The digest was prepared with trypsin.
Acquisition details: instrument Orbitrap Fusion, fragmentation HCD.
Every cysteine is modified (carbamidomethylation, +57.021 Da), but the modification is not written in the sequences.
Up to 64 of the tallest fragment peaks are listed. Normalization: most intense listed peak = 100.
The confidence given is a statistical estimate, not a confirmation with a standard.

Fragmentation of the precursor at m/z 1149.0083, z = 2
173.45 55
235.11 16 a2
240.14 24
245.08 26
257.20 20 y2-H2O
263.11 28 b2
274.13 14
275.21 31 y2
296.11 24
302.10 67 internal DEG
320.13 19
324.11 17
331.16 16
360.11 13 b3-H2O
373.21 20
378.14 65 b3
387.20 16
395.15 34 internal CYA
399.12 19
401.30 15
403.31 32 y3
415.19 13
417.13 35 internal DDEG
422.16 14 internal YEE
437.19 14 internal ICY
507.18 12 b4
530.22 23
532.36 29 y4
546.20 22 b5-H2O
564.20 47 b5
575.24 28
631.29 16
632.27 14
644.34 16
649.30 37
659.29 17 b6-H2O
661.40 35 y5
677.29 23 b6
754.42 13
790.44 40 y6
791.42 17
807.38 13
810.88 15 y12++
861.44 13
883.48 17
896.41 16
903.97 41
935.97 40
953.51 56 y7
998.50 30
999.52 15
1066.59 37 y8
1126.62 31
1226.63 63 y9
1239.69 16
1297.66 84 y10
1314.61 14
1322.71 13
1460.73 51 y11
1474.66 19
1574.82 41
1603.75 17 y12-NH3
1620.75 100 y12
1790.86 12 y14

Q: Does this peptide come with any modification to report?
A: No reportable modification.

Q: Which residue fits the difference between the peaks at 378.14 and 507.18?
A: Delta = 129.04; match: glutamate (E) (residue mass 129.04).

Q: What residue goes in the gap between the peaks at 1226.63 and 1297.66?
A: Peak-to-peak difference 71.03; matches alanine (A), residue mass 71.04.

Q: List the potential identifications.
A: FDDEGICYACLYEEEKKK (prob. 0.99)

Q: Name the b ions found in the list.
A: b2, b3, b4, b5 and b6.